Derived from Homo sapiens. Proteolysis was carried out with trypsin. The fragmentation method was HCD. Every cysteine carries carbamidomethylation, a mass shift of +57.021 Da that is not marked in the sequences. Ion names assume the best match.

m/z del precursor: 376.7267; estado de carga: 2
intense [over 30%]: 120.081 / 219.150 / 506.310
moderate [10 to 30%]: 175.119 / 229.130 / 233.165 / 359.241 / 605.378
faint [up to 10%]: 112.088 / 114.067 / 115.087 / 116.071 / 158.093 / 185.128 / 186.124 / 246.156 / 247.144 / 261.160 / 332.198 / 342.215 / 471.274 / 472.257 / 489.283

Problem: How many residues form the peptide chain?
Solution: It contains 6 residues.

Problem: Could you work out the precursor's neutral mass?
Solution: 751.439 Da, obtained as 2 × (m/z − 1.00728).

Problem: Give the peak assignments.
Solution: 175.119 is y1+ +R, 246.156 is y2+ +A, 359.241 is y3+ +L, 506.310 is y4+ +F, 605.378 is y5+ +V, 247.144 is b2+ +FV, 158.093 is y1-NH3+, 342.215 is y3-NH3+, 489.283 is b4-H2O+, 219.150 is a2+, 185.128 is internal LA, 233.165 is internal FL-CO, 261.160 is internal FL, 332.198 is internal FLA, 112.088 is imm. R-NH3, 120.081 is imm. F

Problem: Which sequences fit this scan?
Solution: FVFLAR
Estimated confidence: 99%
Other contenders: none close

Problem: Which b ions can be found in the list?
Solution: b2.